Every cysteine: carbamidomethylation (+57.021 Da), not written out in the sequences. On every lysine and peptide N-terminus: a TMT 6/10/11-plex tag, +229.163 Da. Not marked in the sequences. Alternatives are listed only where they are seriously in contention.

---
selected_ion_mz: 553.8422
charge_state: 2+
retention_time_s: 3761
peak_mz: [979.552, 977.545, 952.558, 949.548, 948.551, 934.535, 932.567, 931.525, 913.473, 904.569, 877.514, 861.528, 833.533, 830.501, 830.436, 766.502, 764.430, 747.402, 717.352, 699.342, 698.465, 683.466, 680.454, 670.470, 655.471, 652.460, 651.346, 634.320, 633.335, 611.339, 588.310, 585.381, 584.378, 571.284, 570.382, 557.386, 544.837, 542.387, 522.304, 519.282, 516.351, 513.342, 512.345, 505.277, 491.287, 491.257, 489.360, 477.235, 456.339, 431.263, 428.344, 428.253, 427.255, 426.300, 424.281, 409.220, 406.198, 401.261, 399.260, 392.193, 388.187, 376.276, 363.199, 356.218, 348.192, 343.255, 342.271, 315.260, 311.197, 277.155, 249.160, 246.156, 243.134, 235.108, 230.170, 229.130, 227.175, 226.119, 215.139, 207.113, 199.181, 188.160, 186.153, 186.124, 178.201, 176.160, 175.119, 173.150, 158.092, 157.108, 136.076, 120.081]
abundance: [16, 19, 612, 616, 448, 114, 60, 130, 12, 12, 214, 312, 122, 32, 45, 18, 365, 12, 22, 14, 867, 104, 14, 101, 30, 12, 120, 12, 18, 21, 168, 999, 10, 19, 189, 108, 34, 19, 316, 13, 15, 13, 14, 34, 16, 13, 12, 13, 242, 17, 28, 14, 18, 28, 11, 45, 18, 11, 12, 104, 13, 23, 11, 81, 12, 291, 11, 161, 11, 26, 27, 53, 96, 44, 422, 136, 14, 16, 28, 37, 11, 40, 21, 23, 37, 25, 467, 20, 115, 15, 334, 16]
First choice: ILELYAR - 0.90; else LLELYAR - 0.10
PTMs: only the fixed ones | Precursor mass error: +0.0 ppm | Matched intensity: 65% | Measured neutral mass: 1105.670 Da | Order taken from the database: none
Marked peaks, assuming the first: 585.381 b3 | 698.465 b4 | 175.119 y1 | 230.170 whole tag | 764.430 y6 | 136.076 imm. Y | 522.304 y4 | 861.528 b5 | 343.255 b1 | 456.339 b2 | 315.260 a1 | 229.130 y2-NH3 | 833.533 a5 | 651.346 y5 | 158.092 y1-NH3 | 557.386 a3 | 392.193 y3-NH3 | 670.470 a4 | 243.134 int LE | 356.218 int LEL | 932.567 b6 | 246.156 y2 | 409.220 y3 | 235.108 int YA | 207.113 int YA-CO | 505.277 y4-NH3 | 544.837 prec-H2O++ | 428.344 a2 | 215.139 int LE-CO | 249.160 int LY-CO | 277.155 int LY | 406.198 int ELY | 633.335 y5-H2O | 157.108 y1-H2O | 680.454 b4-H2O | 388.187 int ELY-H2O | 519.282 int LELY | 477.235 int ELYA | 348.192 int LYA | 747.402 y6-NH3 | 904.569 a6 | 634.320 y5-NH3

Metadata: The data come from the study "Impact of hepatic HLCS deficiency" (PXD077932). The analysed material came from Mus musculus. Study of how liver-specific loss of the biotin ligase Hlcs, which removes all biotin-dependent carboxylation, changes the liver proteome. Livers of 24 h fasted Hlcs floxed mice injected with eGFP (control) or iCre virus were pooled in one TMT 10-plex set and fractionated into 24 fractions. Sample details: run type: fraction series; material: liver; genotype: Hlcs floxed; time: 24 h fasted; tmt mix: eGFP-injected control and iCre-injected Hlcs liver knockout; fraction: 10. Enzyme: trypsin. Fragmentation by HCD; spectra measured on Orbitrap Fusion Lumos.